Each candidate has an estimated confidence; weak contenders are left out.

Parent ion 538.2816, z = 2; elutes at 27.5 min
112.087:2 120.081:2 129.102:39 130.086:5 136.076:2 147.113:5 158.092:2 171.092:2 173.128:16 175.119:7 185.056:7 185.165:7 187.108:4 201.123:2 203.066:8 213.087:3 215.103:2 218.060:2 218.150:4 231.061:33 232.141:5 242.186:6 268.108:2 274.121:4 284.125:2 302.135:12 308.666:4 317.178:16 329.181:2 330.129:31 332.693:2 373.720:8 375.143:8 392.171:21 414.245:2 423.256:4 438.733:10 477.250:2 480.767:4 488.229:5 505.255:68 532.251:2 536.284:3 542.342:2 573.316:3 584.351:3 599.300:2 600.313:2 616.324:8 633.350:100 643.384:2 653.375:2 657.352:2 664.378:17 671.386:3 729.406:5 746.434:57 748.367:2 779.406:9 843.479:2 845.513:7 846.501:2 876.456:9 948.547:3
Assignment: DDVIKLC(+57.02)GR (99%)
PTMs: carbamidomethylation on C7 | Elemental formula: C44H78N14O15S | Monoisotopic mass: 1074.5492 Da | Mass error: -0.5 ppm | Intensity explained: 69% | Precursor neutral mass: 1074.549 Da
Fragment matches: 633.350 (y5), 505.255 (y4), 746.434 (y6), 231.061 (b2), 330.129 (b3), 392.171 (y3), 317.178 (y5²⁺), 302.135 (a3), 203.066 (a2), 616.324 (y5-NH3), 373.720 (y6²⁺), 375.143 (y3-NH3), 175.119 (y1), 242.186 (int. IK), 729.406 (y6-NH3), 232.141 (y2), 488.229 (y4-NH3), 308.666 (y5-NH3²⁺), 480.767 (y8²⁺), 187.108 (int. DV-CO), 274.121 (int. LC(+57.02)), 423.256 (y7²⁺), 158.092 (y1-NH3), 215.103 (int. DV), 112.087 (imm R-NH3), 218.060 (int. C(+57.02)G)

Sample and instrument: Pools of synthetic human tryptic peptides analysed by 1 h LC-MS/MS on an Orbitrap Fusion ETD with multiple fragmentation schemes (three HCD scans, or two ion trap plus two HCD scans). Sample conditions: run type: standard. The fragmentation method was HCD. Material: synthetic peptides.